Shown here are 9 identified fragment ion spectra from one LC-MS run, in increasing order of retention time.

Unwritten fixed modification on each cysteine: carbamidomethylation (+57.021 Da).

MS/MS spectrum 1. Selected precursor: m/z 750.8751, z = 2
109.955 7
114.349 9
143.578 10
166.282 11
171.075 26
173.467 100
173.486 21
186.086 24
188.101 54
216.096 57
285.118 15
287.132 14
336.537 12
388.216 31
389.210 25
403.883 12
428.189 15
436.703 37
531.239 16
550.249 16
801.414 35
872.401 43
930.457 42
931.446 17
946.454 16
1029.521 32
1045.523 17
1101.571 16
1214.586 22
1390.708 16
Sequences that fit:
1. NTANAVEANNINQK | 0.90
PTMs: none; Elemental formula: C60H101N21O24; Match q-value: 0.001
What each peak is:
109.955 7 unassigned
114.349 9 unassigned
143.578 10 unassigned
166.282 11 unassigned
171.075 26 unassigned
173.467 100 unassigned
173.486 21 unassigned
186.086 24 unassigned
188.101 54 a2
216.096 57 b2
285.118 15 unassigned
287.132 14 b3
336.537 12 unassigned
388.216 31 unassigned
389.210 25 y3
403.883 12 unassigned
428.189 15 unassigned
436.703 37 unassigned
531.239 16 unassigned
550.249 16 unassigned
801.414 35 y7
872.401 43 unassigned
930.457 42 y8
931.446 17 unassigned
946.454 16 unassigned
1029.521 32 y9
1045.523 17 unassigned
1101.571 16 unassigned
1214.586 22 unassigned
1390.708 16 unassigned

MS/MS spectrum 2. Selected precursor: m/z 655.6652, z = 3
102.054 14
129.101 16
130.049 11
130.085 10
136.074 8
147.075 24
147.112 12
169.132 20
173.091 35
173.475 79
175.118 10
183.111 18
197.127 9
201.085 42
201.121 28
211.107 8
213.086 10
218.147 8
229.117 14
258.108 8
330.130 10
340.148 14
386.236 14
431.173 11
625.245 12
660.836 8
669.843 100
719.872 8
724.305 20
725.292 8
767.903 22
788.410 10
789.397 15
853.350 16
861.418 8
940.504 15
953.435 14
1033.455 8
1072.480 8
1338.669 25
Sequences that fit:
1. AEETPVPAETPKAEEPAAK | 0.90
PTMs: none; Elemental formula: C85H137N21O32; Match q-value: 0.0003; From protein: MARCKS-related-like protein (ROHU_036865, A0A498LYF0); Location: 153-171
What each peak is:
102.054 14 E immonium
129.101 16 y1-H2O
130.049 11 unassigned
130.085 10 y1-NH3
136.074 8 unassigned
147.075 24 unassigned
147.112 12 y1
169.132 20 int PV-CO
173.091 35 a2
173.475 79 unassigned
175.118 10 unassigned
183.111 18 unassigned
197.127 9 int PV
201.085 42 b2
201.121 28 y2-NH3
211.107 8 unassigned
213.086 10 unassigned
218.147 8 y2
229.117 14 unassigned
258.108 8 unassigned
330.130 10 b3
340.148 14 unassigned
386.236 14 y4
431.173 11 b4
625.245 12 unassigned
660.836 8 y13-H2O(2+)
669.843 100 y13(2+)
719.872 8 unassigned
724.305 20 unassigned
725.292 8 unassigned
767.903 22 y15(2+)
788.410 10 unassigned
789.397 15 unassigned
853.350 16 unassigned
861.418 8 unassigned
940.504 15 y9
953.435 14 unassigned
1033.455 8 unassigned
1072.480 8 unassigned
1338.669 25 y13

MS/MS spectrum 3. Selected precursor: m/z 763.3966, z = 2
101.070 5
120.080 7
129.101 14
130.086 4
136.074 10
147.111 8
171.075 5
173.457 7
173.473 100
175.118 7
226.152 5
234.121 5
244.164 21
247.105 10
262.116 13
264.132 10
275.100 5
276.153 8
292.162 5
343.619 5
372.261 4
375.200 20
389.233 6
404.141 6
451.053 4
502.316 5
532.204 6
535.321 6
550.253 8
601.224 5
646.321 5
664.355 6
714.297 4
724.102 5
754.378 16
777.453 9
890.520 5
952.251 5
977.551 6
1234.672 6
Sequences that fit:
1. QYEQSIIEYKPK | 0.99
PTMs: none; Elemental formula: C70H108N16O22; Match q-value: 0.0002
What each peak is:
101.070 5 a1
120.080 7 unassigned
129.101 14 y1-H2O
130.086 4 y1-NH3
136.074 10 Y immonium
147.111 8 y1
171.075 5 unassigned
173.457 7 unassigned
173.473 100 unassigned
175.118 7 unassigned
226.152 5 y2-H2O
234.121 5 unassigned
244.164 21 y2
247.105 10 unassigned
262.116 13 unassigned
264.132 10 a2
275.100 5 b2-NH3
276.153 8 unassigned
292.162 5 unassigned
343.619 5 unassigned
372.261 4 y3
375.200 20 unassigned
389.233 6 y6(2+)
404.141 6 b3-NH3
451.053 4 unassigned
502.316 5 unassigned
532.204 6 b4-NH3
535.321 6 y4
550.253 8 unassigned
601.224 5 unassigned
646.321 5 unassigned
664.355 6 y5
714.297 4 unassigned
724.102 5 unassigned
754.378 16 parent-H2O(2+)
777.453 9 y6
890.520 5 y7
952.251 5 unassigned
977.551 6 y8
1234.672 6 y10

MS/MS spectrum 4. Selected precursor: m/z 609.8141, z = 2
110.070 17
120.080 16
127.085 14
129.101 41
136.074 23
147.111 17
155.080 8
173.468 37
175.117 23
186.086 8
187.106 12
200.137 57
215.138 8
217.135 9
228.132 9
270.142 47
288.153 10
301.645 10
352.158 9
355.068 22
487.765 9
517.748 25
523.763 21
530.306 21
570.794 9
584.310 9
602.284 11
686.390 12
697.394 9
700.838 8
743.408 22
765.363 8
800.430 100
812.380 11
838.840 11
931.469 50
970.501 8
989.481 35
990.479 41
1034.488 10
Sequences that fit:
1. SSIMGGGVGGQIR | 0.99
PTMs: none; Elemental formula: C49H87N17O17S; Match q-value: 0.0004
What each peak is:
110.070 17 unassigned
120.080 16 unassigned
127.085 14 unassigned
129.101 41 unassigned
136.074 23 unassigned
147.111 17 unassigned
155.080 8 unassigned
173.468 37 unassigned
175.117 23 y1
186.086 8 unassigned
187.106 12 unassigned
200.137 57 unassigned
215.138 8 unassigned
217.135 9 unassigned
228.132 9 unassigned
270.142 47 b3-H2O
288.153 10 b3
301.645 10 unassigned
352.158 9 unassigned
355.068 22 unassigned
487.765 9 unassigned
517.748 25 unassigned
523.763 21 unassigned
530.306 21 unassigned
570.794 9 unassigned
584.310 9 unassigned
602.284 11 unassigned
686.390 12 y7
697.394 9 unassigned
700.838 8 unassigned
743.408 22 y8
765.363 8 unassigned
800.430 100 y9
812.380 11 unassigned
838.840 11 unassigned
931.469 50 y10
970.501 8 unassigned
989.481 35 unassigned
990.479 41 unassigned
1034.488 10 unassigned

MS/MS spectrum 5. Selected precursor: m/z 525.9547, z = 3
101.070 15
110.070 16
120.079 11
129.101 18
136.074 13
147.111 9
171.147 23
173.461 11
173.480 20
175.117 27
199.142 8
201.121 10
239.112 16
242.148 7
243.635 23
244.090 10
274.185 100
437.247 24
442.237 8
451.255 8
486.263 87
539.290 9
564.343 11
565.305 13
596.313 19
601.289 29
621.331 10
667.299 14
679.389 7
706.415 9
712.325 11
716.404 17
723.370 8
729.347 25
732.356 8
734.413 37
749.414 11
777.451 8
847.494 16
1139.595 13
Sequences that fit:
1. VVTHPSLLQDPDVR | 0.99
PTMs: none; Elemental formula: C69H114N20O22; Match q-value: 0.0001
What each peak is:
101.070 15 Q immonium
110.070 16 H immonium
120.079 11 unassigned
129.101 18 unassigned
136.074 13 unassigned
147.111 9 unassigned
171.147 23 a2
173.461 11 unassigned
173.480 20 unassigned
175.117 27 y1
199.142 8 b2
201.121 10 int VT
239.112 16 int TH
242.148 7 int LQ
243.635 23 y4(2+)
244.090 10 int QD
274.185 100 y2
437.247 24 b4
442.237 8 unassigned
451.255 8 unassigned
486.263 87 y4
539.290 9 unassigned
564.343 11 unassigned
565.305 13 unassigned
596.313 19 unassigned
601.289 29 y5
621.331 10 b6
667.299 14 unassigned
679.389 7 unassigned
706.415 9 a7
712.325 11 y6-NH3
716.404 17 b7-H2O
723.370 8 unassigned
729.347 25 y6
732.356 8 unassigned
734.413 37 b7
749.414 11 unassigned
777.451 8 unassigned
847.494 16 b8
1139.595 13 y10

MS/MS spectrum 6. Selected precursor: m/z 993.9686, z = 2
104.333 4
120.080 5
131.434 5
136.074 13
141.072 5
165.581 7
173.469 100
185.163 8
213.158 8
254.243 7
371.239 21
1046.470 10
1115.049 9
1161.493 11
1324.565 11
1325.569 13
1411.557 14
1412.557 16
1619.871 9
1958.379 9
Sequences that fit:
1. LVYSLSYDTESQDDPVR | 0.90
PTMs: none; Elemental formula: C86H131N21O33; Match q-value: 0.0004; From protein: Laminin subunit alpha-2 (ROHU_012453, A0A498LL75); Location: 506-522
What each peak is:
104.333 4 unassigned
120.080 5 unassigned
131.434 5 unassigned
136.074 13 Y immonium
141.072 5 unassigned
165.581 7 unassigned
173.469 100 unassigned
185.163 8 a2
213.158 8 b2
254.243 7 unassigned
371.239 21 y3
1046.470 10 y9
1115.049 9 unassigned
1161.493 11 y10
1324.565 11 y11
1325.569 13 y11 M+1
1411.557 14 unassigned
1412.557 16 unassigned
1619.871 9 unassigned
1958.379 9 unassigned

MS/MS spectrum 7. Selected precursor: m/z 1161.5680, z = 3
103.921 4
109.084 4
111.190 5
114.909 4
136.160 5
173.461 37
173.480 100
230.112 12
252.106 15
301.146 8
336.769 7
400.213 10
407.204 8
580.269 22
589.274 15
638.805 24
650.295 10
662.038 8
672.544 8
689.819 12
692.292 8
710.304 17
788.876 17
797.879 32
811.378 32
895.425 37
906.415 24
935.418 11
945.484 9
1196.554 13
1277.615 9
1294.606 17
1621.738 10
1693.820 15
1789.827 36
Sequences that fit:
1. NHLESEPVSTTVTQAVPAPTNLNFGEVGADTMR | 0.90
PTMs: none; Elemental formula: C148H236N42O53S; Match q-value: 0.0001; From protein: Fibronectin (ROHU_018088, A0A498NCX8); Location: 1189-1221
What each peak is:
103.921 4 unassigned
109.084 4 unassigned
111.190 5 unassigned
114.909 4 unassigned
136.160 5 unassigned
173.461 37 unassigned
173.480 100 unassigned
230.112 12 int TQ
252.106 15 b2
301.146 8 int TQA
336.769 7 unassigned
400.213 10 int VTQA
407.204 8 y3
580.269 22 unassigned
589.274 15 b11-H2O(2+)
638.805 24 b12-H2O(2+)
650.295 10 y6
662.038 8 unassigned
672.544 8 unassigned
689.819 12 b13-NH3(2+)
692.292 8 b6-H2O
710.304 17 b6
788.876 17 b15-H2O(2+)
797.879 32 b15(2+)
811.378 32 y15(2+)
895.425 37 y17(2+)
906.415 24 b8
935.418 11 y9
945.484 9 unassigned
1196.554 13 unassigned
1277.615 9 b12-NH3
1294.606 17 b12
1621.738 10 y15
1693.820 15 b16
1789.827 36 y17

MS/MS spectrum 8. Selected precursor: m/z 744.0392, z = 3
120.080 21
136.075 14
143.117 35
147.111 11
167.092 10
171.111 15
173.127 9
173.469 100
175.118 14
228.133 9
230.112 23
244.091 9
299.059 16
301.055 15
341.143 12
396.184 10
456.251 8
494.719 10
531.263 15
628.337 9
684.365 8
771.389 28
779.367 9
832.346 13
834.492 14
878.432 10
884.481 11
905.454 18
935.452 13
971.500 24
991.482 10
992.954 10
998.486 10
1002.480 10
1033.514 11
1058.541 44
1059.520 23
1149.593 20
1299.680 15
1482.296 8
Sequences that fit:
1. AVGNM(+15.99)DDLVGALSSLSDLHATK | 0.99
PTMs: oxidation on M5; Elemental formula: C93H156N26O35S; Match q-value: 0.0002; From protein: Hemoglobin subunit alpha-like protein (ROHU_017593, A0A498NG19); Location: 71-92
What each peak is:
120.080 21 unassigned
136.075 14 unassigned
143.117 35 a2
147.111 11 y1
167.092 10 unassigned
171.111 15 b2
173.127 9 unassigned
173.469 100 unassigned
175.118 14 unassigned
228.133 9 b3
230.112 23 unassigned
244.091 9 unassigned
299.059 16 unassigned
301.055 15 unassigned
341.143 12 unassigned
396.184 10 unassigned
456.251 8 y4
494.719 10 unassigned
531.263 15 unassigned
628.337 9 unassigned
684.365 8 y6
771.389 28 y7
779.367 9 unassigned
832.346 13 b8
834.492 14 unassigned
878.432 10 unassigned
884.481 11 y8
905.454 18 unassigned
935.452 13 unassigned
971.500 24 y9
991.482 10 unassigned
992.954 10 unassigned
998.486 10 unassigned
1002.480 10 unassigned
1033.514 11 unassigned
1058.541 44 y10
1059.520 23 unassigned
1149.593 20 unassigned
1299.680 15 y13
1482.296 8 unassigned

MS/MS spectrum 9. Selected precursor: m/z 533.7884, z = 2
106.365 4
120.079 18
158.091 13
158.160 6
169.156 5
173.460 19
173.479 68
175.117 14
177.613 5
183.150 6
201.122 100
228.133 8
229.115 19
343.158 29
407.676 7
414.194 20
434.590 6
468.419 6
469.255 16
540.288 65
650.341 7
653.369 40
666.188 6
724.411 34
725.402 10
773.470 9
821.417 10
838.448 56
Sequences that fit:
1. DLNALAFFR | 0.99
PTMs: none; Elemental formula: C50H75N13O13; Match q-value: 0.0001; From protein: Collagen alpha-6(VI) chain-like protein (ROHU_035255, A0A498LQS3); Location: 1476-1484
What each peak is:
106.365 4 unassigned
120.079 18 F immonium
158.091 13 y1-NH3
158.160 6 unassigned
169.156 5 unassigned
173.460 19 unassigned
173.479 68 unassigned
175.117 14 y1
177.613 5 unassigned
183.150 6 unassigned
201.122 100 a2
228.133 8 int LN
229.115 19 b2
343.158 29 b3
407.676 7 unassigned
414.194 20 b4
434.590 6 unassigned
468.419 6 unassigned
469.255 16 y3
540.288 65 y4
650.341 7 unassigned
653.369 40 y5
666.188 6 unassigned
724.411 34 y6
725.402 10 unassigned
773.470 9 unassigned
821.417 10 y7-NH3
838.448 56 y7

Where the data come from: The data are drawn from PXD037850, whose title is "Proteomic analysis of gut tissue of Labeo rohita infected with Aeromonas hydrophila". Sample: Labeo rohita. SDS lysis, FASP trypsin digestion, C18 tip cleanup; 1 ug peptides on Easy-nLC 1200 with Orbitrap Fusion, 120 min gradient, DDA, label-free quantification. Sample details: material: intestine tissue; treatment: vehicle (PBS injection); time: 48 hours post infection. The digesting enzyme was trypsin. The instrument in this experiment was Orbitrap Fusion; ions were fragmented by HCD.